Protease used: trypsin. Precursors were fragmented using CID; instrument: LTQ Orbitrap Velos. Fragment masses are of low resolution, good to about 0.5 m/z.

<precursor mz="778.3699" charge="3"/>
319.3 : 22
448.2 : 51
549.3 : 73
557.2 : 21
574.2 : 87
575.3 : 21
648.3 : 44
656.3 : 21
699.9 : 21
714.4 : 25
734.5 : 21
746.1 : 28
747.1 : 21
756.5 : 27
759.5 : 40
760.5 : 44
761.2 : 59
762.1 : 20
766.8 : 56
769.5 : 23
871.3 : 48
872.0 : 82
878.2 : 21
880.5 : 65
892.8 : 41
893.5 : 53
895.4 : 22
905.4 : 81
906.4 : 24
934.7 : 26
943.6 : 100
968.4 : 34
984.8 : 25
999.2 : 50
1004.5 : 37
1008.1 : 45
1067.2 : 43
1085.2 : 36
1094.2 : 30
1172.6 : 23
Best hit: AFQNISSFDTSMVEQVTETAK
Estimated probability: 90%
Modified residues: none
Formula: C100H157N25O37S
Calculated mass: 2332.0893 Da
Mass error: -0.6 ppm
Share of listed intensity explained: 53%
Observed mass: 2332.088 Da
Order taken from the database: A1-I5, S6-F8, D9-M12, E14-Q15, T19-A20
Peaks accounted for: 319.3 -> y3, 448.2 -> y4, 549.3 -> y5, 648.3 -> y6, 905.4 -> y8, 1004.5 -> y9, 880.5 -> y16^2, 574.2 -> b5, 895.4 -> b8, 892.8 -> b16^2, 943.6 -> b17^2, 1008.1 -> b18^2, 1094.2 -> b20^2, 557.2 -> b5-NH3, 656.3 -> b12-H2O^2, 934.7 -> b17-H2O^2, 1085.2 -> b20-H2O^2, 575.3 -> b5 M+1, 906.4 -> y8 M+1